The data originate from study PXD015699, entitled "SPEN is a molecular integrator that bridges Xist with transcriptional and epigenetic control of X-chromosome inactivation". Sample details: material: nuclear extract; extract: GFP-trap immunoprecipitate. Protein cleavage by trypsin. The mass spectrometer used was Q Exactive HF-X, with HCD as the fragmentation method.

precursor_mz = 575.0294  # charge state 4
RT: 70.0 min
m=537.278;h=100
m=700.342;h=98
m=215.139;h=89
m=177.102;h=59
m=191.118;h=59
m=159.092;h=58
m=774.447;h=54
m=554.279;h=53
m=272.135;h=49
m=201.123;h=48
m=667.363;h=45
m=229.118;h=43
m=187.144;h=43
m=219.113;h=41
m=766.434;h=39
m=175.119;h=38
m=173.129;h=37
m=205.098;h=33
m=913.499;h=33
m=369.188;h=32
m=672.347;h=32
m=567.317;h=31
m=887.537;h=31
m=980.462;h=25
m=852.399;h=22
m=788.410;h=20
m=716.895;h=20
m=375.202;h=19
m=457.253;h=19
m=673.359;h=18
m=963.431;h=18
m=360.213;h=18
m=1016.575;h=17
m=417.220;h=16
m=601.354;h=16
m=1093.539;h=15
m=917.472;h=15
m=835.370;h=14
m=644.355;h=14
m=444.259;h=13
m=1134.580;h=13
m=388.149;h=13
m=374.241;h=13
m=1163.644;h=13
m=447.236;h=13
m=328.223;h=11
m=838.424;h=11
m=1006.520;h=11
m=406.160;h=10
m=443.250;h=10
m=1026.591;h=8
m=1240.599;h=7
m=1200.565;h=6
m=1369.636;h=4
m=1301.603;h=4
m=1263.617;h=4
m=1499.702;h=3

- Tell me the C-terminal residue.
  Lysine, symbol K.

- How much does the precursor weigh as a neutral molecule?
  2296.088 Da, from (m/z − 1.00728) × 4.

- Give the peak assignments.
  y3 447.236, y6 852.399, y7 980.462, y8 1093.539, b2 272.135, b3 369.188, b5 537.278, b6 700.342, y6-NH3 835.370, y7-NH3 963.431, a6 672.347, EEF-H2O internal 388.149, EEF internal 406.160

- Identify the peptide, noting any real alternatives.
  RDPPAYVEEFLQQYNHYK (secure)
Looks chimeric with: VTMLRPKEDENSWFNLFVIHQNR, 5+, precursor 575.50. Ions: y1 175.119, b2 201.123, y3 417.220, y4 554.279, y5 667.363, y6 766.434, y7 913.499, y8 1026.591